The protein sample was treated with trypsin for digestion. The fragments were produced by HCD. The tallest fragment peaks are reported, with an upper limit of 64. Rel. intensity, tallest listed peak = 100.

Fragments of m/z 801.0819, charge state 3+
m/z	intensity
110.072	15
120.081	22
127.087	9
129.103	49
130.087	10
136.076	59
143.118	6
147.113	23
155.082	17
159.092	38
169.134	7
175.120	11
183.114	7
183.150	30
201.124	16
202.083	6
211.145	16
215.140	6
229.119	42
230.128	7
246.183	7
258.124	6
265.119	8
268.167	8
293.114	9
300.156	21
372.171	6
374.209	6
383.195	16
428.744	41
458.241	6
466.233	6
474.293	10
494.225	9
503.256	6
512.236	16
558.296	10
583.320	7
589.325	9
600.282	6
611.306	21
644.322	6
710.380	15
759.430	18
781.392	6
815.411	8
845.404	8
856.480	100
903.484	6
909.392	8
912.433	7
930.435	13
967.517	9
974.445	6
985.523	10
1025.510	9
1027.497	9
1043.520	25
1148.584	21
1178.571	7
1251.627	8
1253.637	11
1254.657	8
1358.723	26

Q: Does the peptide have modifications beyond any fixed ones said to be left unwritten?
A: No modification to report.

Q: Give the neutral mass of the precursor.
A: 2400.224 Da, i.e. (m/z − 1.00728) × 3.

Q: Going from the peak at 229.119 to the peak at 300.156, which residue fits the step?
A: For a gap of 71.037, the match is alanine (A), with residue mass 71.037.

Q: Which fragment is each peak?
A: 147.113 is y1 +K, 246.183 is y2 +V, 474.293 is y4 +EV, 589.325 is y5 +D, 759.430 is y7 +GL, 856.480 is y8 +P, 428.744 is y8^2, 985.523 is y9 +E, 1148.584 is y10 +Y, 1358.723 is y12 +PI, 229.119 is b2 +ID, 300.156 is b3 +A, 600.282 is b5 +WN, 930.435 is b8 +SDK, 1043.520 is b9 +L, 129.103 is y1-H2O, 130.087 is y1-NH3, 967.517 is y9-H2O, 1025.510 is b9-H2O, 201.124 is a2, 127.087 is PG-CO internal, 155.082 is PG internal, 183.150 is LP-CO internal, 202.083 is NS internal, 211.145 is LP internal, 230.128 is AW-CO internal, 258.124 is AW internal, 265.119 is YE-CO internal, 268.167 is PGL internal, 293.114 is YE internal, 374.209 is PIY internal, 383.195 is PGLD internal, 512.236 is PGLDE internal, 611.306 is PGLDEV internal, 136.076 is immonium Y, 159.092 is immonium W

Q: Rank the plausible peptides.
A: IDAWNSDKLPIYEPGLDEVVK
Est. probability: 99%

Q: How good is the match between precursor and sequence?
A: By calculation the m/z is 801.0810, which means an error of +1.1 ppm.

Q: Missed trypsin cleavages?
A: Yes: after K8 (1 in all).

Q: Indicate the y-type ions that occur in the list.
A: y1, y2, y4, y5, y7, y8, y9, y10 and y12.

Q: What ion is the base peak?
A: What appears at m/z 856.480 is y8, namely the last 8 residues (PGLDEVVK), charge 1+.